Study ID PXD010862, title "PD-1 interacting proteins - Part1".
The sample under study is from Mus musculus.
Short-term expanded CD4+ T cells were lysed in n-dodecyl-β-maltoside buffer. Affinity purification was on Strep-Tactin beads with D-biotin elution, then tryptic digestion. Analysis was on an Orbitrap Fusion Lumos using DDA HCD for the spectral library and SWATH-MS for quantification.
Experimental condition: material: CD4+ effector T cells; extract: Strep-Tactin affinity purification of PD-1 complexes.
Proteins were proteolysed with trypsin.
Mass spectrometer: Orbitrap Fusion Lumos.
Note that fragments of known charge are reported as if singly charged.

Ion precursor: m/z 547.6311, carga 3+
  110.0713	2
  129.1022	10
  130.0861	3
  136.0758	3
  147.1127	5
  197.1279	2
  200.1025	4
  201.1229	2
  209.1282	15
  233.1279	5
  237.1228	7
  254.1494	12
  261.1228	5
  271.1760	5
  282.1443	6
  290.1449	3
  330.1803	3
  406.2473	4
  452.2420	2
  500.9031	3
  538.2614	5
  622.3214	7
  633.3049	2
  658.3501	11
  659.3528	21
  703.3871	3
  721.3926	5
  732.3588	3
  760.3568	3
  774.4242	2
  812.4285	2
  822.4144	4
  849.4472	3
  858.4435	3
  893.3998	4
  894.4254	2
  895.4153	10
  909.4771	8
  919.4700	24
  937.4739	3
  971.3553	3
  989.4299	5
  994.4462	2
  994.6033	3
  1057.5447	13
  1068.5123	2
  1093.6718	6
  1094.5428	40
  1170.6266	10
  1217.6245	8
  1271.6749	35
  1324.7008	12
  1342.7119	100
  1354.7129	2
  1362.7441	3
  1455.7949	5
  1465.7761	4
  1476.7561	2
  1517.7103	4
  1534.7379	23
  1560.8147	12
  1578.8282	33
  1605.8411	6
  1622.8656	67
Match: [Carbamidomethyl]-QIATLHAQVTDMKK (80%)
Neutral mass: 1639.871 Da
What each peak is:
m/z 110.0713: imm. H
m/z 129.1022: y1-H2O
m/z 130.0861: y1-NH3
m/z 147.1127: y1
m/z 271.1760: a2
m/z 282.1443: b2-NH3
m/z 406.2473: y3
m/z 622.3214: y5
m/z 703.3871: b6-H2O
m/z 721.3926: b6
m/z 774.4242: b7-H2O
m/z 849.4472: y7
m/z 1057.5447: y9
m/z 1170.6266: y10
m/z 1217.6245: b11-H2O
m/z 1271.6749: y11
m/z 1324.7008: y12-H2O
m/z 1342.7119: y12
m/z 1455.7949: y13
m/z 1476.7561: b13-H2O